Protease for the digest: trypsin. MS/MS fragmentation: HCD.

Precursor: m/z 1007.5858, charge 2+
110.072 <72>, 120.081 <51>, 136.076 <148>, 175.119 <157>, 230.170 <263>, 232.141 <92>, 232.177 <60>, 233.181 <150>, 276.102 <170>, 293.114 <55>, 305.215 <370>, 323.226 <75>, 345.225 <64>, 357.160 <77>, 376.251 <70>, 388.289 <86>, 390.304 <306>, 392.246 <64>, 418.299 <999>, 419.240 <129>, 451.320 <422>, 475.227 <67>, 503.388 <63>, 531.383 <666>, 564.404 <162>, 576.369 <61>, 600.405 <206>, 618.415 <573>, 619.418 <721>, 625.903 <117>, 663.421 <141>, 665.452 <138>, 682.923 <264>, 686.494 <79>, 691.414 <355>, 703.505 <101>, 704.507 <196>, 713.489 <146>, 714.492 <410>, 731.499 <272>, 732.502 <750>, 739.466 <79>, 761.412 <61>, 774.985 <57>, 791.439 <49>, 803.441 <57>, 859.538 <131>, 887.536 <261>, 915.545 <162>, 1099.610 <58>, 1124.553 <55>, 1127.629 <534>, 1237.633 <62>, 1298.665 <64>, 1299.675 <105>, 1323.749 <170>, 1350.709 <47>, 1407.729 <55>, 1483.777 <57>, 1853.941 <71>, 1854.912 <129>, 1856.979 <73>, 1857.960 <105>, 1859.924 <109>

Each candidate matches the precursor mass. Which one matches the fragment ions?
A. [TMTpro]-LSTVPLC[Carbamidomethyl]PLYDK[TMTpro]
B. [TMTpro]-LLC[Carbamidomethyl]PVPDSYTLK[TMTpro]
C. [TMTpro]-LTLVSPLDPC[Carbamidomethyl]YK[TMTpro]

It's B: [TMTpro]-LLC[Carbamidomethyl]PVPDSYTLK[TMTpro]. The matched b and y ions number 2 for A, 12 for B and 3 for C.

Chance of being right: 99%
Fragment matches:
136.076: imm Y
305.215: intact tag
357.160: int. C[Carbamidomethyl]PV
390.304: a1
418.299: b1
451.320: y1
503.388: a2
531.383: b2
564.404: y2
663.421: a3
665.452: y3
691.414: b3
859.538: a5
887.536: b5
915.545: y5
1099.610: b7
1127.629: y7
1323.749: y9
1483.777: y10